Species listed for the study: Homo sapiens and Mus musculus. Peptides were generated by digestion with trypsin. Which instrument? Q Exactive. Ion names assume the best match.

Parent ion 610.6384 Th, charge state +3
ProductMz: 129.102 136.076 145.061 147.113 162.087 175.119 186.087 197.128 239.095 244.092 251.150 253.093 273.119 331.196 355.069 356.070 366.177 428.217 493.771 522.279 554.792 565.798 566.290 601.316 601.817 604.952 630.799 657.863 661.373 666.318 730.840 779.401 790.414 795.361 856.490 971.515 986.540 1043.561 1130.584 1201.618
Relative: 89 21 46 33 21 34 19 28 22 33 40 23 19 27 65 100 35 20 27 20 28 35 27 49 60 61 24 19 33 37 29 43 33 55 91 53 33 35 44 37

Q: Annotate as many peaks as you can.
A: [(129.102, "y1-H2O"), (145.061, "b2"), (147.113, "y1"), (244.092, "int(GDA)"), (273.119, "b3"), (493.771, "y9++"), (522.279, "y10++"), (565.798, "y11++"), (601.316, "y12++"), (601.817, "y12++ isotope"), (657.863, "y13++"), (661.373, "y6"), (779.401, "y16++"), (790.414, "y7"), (986.540, "y9"), (1043.561, "y10"), (1130.584, "y11"), (1201.618, "y12")]

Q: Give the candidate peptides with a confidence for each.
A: SGQGDALASGPVETGPMKK (very strong, 99%)

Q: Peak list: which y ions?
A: y1, y6, y7, y9, y10, y11, y12, y13 and y16.

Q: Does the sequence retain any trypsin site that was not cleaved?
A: The chain stayed uncut after K18, which makes 1.

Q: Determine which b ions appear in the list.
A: b2 and b3.